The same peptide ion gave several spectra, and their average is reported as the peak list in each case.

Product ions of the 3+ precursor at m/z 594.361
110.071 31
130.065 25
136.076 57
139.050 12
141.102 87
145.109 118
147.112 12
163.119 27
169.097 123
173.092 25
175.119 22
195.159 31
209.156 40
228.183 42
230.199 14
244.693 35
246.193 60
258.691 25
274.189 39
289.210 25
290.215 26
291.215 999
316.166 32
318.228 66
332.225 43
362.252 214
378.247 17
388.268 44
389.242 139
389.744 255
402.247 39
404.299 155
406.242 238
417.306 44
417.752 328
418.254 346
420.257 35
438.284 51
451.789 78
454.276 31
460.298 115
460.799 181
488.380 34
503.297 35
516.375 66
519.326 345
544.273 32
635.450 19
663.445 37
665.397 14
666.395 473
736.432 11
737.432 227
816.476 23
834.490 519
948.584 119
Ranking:
* (+144.10)-K(+144.10)VFNGIPAFLDK(+144.10)	99%
Elemental formula: C77[13C]9H137N18[15N]3O19
Backbone bonds with an ion: 9 of 11
Source protein: High molecular weight rhoptry protein 2 (RhopH2, C0H571)
Residues: 255-266
Species: Plasmodium falciparum
Ions assigned: 141.102 (internal PA-CO), 145.109 (intact tag), 169.097 (internal PA), 209.156 (b1^2), 258.691 (b2^2), 274.189 (y1-NH3), 291.215 (y1), 316.166 (internal PAF), 332.225 (b3^2), 389.242 (b4^2), 406.242 (y2), 417.306 (b1), 488.380 (a2), 516.375 (b2), 519.326 (y3), 544.273 (internal PAFLD), 635.450 (a3), 663.445 (b3), 666.395 (y4), 737.432 (y5)

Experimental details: The origin of the sample is Plasmodium falciparum. Ion dissociation was performed by HCD.